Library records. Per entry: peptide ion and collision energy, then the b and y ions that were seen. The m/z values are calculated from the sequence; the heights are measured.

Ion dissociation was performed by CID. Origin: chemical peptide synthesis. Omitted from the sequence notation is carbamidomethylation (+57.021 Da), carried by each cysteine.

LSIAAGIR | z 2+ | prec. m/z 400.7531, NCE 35
175.119 260 y1
201.123 470 b2
244.153 20 y5(2+)
288.203 90 y2
300.695 420 y6(2+)
314.207 150 b3
344.211 130 y7(2+)
345.224 619 y3
385.245 420 b4
416.262 609 y4
456.282 220 b5
487.299 999 y5
513.303 70 b6
600.383 969 y6
626.387 30 b7
687.415 200 y7

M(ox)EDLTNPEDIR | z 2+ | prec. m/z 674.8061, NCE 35
277.085 90 b2
288.203 180 y2
392.112 220 b3
403.230 60 y3
505.196 200 b4
532.273 20 y4
606.244 180 b5
629.325 999 y5
720.287 240 b6
743.368 480 y6
844.416 529 y7
946.382 40 b8
957.500 140 y8
1061.409 120 b9
1072.527 210 y9
1174.493 40 b10
1201.570 10 y10

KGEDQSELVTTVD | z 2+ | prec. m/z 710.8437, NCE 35
233.113 125 y2
334.161 62 y3
435.209 437 y4
493.743 62 b9(2+)
534.277 125 y5
544.267 62 b10(2+)
594.791 187 b11(2+)
644.325 874 b12(2+)
647.361 62 y6
774.326 187 b7
887.411 187 b8
986.479 999 b9
1087.527 312 b10
1188.574 312 b11

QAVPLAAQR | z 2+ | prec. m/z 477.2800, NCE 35
175.119 20 y1
200.103 80 b2
299.171 340 b3
303.178 60 y2
328.198 999 y6(2+)
374.215 140 y3
377.732 60 y7(2+)
445.252 130 y4
558.336 20 y5
655.389 679 y6
754.457 60 y7

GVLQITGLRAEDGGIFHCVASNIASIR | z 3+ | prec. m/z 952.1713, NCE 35
288.203 10 y2
375.235 70 y3
398.240 30 b4
446.272 80 y4
511.324 20 b5
545.787 20 y10(2+)
559.356 50 y5
612.372 20 b6
614.317 320 y11(2+)
627.346 30 b12(2+)
655.857 20 b13(2+)
669.393 20 b7
673.399 130 y6
684.367 60 b14(2+)
687.851 210 y12(2+)
740.910 30 b15(2+)
744.393 80 y13(2+)
760.431 320 y7
772.904 60 y14(2+)
801.414 999 y15(2+)
814.444 70 b16(2+)
831.468 619 y8
858.928 130 y16(2+)
882.973 270 b17(2+)
923.449 80 y17(2+)
930.537 619 y9
938.578 120 b9
958.968 20 y18(2+)
962.989 90 b18(2+)
1009.615 50 b10
1012.523 290 b19(2+)
1037.018 100 y19(2+)
1048.041 250 b20(2+)
1090.567 789 y10
1091.557 509 b21(2+)
1093.560 60 y20(2+)
1122.071 230 y21(2+)
1138.658 140 b11
1148.579 60 b22(2+)
1172.595 420 y22(2+)
1205.121 160 b23(2+)
1227.626 260 y11
1229.137 280 y23(2+)
1240.639 180 b24(2+)
1253.685 829 b12
1284.155 70 b25(2+)
1293.166 60 y24(2+)
1310.706 30 b13
1340.697 80 b26(2+)
1349.708 50 y25(2+)
1367.728 100 b14
1374.695 110 y12
1480.812 220 b15
1601.822 80 y15
1627.880 310 b16
1764.939 10 b17

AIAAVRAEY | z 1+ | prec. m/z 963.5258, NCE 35
327.203 70 b4
382.161 10 y3
426.271 60 b5
538.262 70 y4
582.372 380 b6
637.330 50 y5
653.409 130 b7
708.367 50 y6
779.405 60 y7
782.452 999 b8
892.489 20 y8

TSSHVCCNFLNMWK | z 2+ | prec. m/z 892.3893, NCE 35
333.192 87 y2
413.178 137 b4
416.657 25 b7(2+)
464.233 100 y3
476.739 25 y7(2+)
512.246 250 b5
547.213 25 b9(2+)
578.276 187 y4
603.755 25 b10(2+)
636.770 475 y9(2+)
660.777 87 b11(2+)
672.277 112 b6
686.304 37 y10(2+)
691.360 137 y5
726.297 162 b12(2+)
754.833 362 y11(2+)
798.349 350 y12(2+)
819.337 112 b13(2+)
832.308 162 b7
838.428 200 y6
841.865 112 y13(2+)
946.351 87 b8
952.471 125 y7
1093.419 162 b9
1112.502 225 y8
1206.503 325 b10
1272.532 999 y9
1320.546 150 b11
1371.601 337 y10
1451.586 275 b12
1508.660 12 y11
1637.666 50 b13

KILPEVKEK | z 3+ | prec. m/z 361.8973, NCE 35
252.163 999 y4(2+)
340.721 118 b6(2+)
421.753 235 y7(2+)
469.289 176 b8(2+)
478.295 999 y8(2+)
581.366 176 b5
729.414 118 y6

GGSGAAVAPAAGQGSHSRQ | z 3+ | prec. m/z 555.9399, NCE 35
330.141 60 b5
401.178 70 b6
464.223 40 y9(2+)
500.246 90 b7
548.268 70 y11(2+)
571.283 40 b8
583.787 999 y12(2+)
633.321 559 y13(2+)
668.336 669 b9
704.358 170 y15(2+)
732.869 220 y16(2+)
776.385 10 y17(2+)

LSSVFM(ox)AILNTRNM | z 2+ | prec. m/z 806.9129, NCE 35
264.101 20 y2
387.224 10 b4
420.202 140 y3
431.234 20 y7(2+)
521.250 320 y4
534.292 80 b5
613.805 50 y10(2+)
635.293 549 y5
663.339 80 y11(2+)
675.366 270 b12(2+)
681.328 50 b6
706.855 80 y12(2+)
732.387 999 b13(2+)
748.377 679 y6
750.371 180 y13(2+)
752.365 140 b7
861.461 170 y7
865.449 210 b8
932.498 240 y8
978.533 200 b9
1079.534 140 y9
1092.576 150 b10
1193.623 80 b11
1226.602 210 y10
1325.670 20 y11
1349.725 190 b12
1412.703 20 y12